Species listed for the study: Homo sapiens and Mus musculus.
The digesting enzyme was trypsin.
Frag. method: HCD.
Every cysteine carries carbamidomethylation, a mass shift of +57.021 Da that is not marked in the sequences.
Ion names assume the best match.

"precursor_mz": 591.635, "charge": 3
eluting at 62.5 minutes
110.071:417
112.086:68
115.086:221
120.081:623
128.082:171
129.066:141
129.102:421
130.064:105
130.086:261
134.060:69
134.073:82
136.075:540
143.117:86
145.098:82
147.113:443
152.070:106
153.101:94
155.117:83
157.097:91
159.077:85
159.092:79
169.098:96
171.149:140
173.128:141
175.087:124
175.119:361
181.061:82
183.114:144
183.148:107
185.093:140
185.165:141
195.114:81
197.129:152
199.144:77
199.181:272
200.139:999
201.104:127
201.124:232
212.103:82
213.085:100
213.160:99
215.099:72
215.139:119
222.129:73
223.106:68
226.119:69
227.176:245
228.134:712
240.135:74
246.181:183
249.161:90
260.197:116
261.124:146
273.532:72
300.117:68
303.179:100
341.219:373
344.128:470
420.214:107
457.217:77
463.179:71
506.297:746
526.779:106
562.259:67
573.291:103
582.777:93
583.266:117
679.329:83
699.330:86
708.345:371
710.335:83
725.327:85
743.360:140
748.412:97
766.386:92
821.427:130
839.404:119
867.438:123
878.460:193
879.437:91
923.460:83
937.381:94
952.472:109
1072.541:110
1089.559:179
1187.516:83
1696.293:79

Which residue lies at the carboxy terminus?
The residue is lysine (K).

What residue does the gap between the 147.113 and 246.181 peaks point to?
The gap is 99.068, which matches valine (V), residue mass 99.068.

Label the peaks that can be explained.
147.113 is y(1); 246.181 is y(2); 506.297 is y(4); 878.460 is y(8); 1089.559 is y(10); 228.134 is b(2); 341.219 is b(3); 129.102 is y(1)-H2O; 130.086 is y(1)-NH3; 1072.541 is y(10)-NH3; 200.139 is a(2); 300.117 is int SDP; 344.128 is int PMD; 463.179 is int SDPY; 136.075 is imm Y

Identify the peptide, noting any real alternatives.
NLIPMDPNGLSDPYVK
Estimated confidence: confident, 99%